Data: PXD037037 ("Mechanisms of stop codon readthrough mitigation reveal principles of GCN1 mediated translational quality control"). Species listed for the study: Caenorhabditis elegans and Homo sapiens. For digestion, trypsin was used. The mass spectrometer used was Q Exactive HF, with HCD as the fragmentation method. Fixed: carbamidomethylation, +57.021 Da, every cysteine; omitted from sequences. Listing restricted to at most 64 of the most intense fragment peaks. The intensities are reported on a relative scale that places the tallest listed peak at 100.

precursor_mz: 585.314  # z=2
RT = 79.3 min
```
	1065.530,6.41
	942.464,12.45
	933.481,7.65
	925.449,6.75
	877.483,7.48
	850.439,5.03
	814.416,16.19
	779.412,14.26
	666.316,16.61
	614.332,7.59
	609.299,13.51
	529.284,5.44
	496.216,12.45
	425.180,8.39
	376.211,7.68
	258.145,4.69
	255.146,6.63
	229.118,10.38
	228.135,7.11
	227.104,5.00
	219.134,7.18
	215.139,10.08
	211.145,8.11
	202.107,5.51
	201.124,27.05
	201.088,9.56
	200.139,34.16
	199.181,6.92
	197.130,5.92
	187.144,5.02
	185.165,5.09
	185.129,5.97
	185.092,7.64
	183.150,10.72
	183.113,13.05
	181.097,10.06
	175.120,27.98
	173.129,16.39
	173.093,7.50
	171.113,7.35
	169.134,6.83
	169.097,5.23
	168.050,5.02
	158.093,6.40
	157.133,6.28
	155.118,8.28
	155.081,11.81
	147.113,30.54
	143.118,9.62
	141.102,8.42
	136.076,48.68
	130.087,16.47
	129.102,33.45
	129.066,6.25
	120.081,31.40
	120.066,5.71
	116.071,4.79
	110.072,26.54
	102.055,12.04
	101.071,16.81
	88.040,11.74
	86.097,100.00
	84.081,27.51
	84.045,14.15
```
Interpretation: ASHEAIGLATVT, 99%
Modified residues: none
Calculated monoisotopic mass: 1168.6088 Da
Cleavages seen: 8 of 11
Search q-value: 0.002
Taxon: Caenorhabditis elegans
Measured neutral mass: 1168.613 Da
Cleavage: one end was not made by the enzyme
Residues the ladder does not order: A1-E4
Peak labels: 86.097 [imm. L/I]; 201.124 [y2-18]; 110.072 [imm. H]; 666.316 [b7]; 779.412 [b8]; 84.045 [imm. E-18]; 609.299 [b6]; 496.216 [b5]; 102.055 [y1-18]; 425.180 [b4]; 933.481 [b10-18]; 219.134 [y2]; 120.066 [y1]; 850.439 [b9]